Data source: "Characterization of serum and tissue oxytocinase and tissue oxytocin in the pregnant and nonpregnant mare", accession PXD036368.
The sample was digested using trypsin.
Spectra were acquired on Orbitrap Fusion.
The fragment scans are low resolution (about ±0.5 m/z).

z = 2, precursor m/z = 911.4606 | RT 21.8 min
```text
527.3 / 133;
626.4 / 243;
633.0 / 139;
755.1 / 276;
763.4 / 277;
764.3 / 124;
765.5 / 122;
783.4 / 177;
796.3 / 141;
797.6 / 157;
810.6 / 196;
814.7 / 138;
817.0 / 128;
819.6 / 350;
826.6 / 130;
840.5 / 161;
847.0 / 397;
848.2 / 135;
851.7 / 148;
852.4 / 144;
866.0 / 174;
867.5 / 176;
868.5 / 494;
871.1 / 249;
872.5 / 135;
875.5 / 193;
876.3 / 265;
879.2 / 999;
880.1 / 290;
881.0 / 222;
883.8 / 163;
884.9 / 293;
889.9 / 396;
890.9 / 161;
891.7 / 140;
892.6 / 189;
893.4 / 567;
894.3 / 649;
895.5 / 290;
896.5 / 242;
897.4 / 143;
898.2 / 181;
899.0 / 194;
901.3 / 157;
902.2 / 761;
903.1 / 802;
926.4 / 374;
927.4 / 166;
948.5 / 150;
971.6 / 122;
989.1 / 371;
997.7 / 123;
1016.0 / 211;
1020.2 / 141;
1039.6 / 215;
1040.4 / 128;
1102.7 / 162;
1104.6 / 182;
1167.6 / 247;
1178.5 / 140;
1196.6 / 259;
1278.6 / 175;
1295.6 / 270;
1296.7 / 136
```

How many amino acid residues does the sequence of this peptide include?
16 residues.

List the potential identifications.
AIENVQQIYHGTYTGK (very high)

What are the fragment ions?
902.2 precursor-18(2+), 926.4 y8, 819.6 y14(2+), 763.4 y7, 755.1 y13(2+), 1295.6 y11, 1196.6 b10, 1167.6 y10, 626.4 y6, 1039.6 y9, 783.4 b7, 1278.6 y11-17, 927.4 y8 13C, 1178.5 b10-18, 1296.7 y11 13C, 527.3 b5, 1040.4 y9 13C, 764.3 y7 13C

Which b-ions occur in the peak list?
b5, b7 and b10.

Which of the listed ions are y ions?
y6, y7, y8, y9, y10, y11, y13 and y14.

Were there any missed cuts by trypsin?
It has none.

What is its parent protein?
Uncharacterized protein (F6ZS44), residues 1090 to 1105; it is shared, with other genes numbering 1.